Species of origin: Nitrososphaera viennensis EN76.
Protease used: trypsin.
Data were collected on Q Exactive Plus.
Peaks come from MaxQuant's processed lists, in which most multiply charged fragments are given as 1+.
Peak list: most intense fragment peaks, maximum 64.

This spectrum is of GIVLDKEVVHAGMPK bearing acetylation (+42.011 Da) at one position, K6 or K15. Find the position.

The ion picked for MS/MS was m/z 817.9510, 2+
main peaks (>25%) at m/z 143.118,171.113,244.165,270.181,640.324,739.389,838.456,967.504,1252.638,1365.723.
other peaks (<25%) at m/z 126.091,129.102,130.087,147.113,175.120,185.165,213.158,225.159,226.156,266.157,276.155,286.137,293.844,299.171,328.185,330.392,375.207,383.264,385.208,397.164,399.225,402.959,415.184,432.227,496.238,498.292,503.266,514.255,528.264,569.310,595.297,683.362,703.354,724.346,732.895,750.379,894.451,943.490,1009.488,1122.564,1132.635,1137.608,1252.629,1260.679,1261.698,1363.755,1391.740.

K6, not K15, is consistent with y2 at 244.165, y6 at 640.324 and y9 at 967.504. It is on K6, making the peptide GIVLDK[Acetyl]EVVHAGMPK.

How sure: highly likely
Peaks accounted for: 244.165 (y2) | 270.181 (b3) | 1252.638 (y11) | 171.113 (b2) | 1365.723 (y12) | 143.118 (a2) | 640.324 (y6) | 967.504 (y9) | 739.389 (y7) | 838.456 (y8) | 1137.608 (y10) | 503.266 (y5) | 129.102 (y1-H2O) | 126.091 (imm K(ac)-NH3) | 1391.740 (b13) | 399.225 (b7^2) | 226.156 (y2-H2O) | 185.165 (IV-CO internal) | 147.113 (y1) | 432.227 (y4) | 1260.679 (b12) | 569.310 (y10^2) | 397.164 (HAGM internal) | 328.185 (VLD internal) | 732.895 (y13^2) | 683.362 (y12^2) | 498.292 (b5) | 213.158 (IV internal) | 1132.635 (b10) | 415.184 (DK[Acetyl]E internal) | 383.264 (b4) | 286.137 (DK[Acetyl] internal) | 375.207 (y3) | 528.264 (LDK[Acetyl]E internal) | 130.087 (y1-NH3)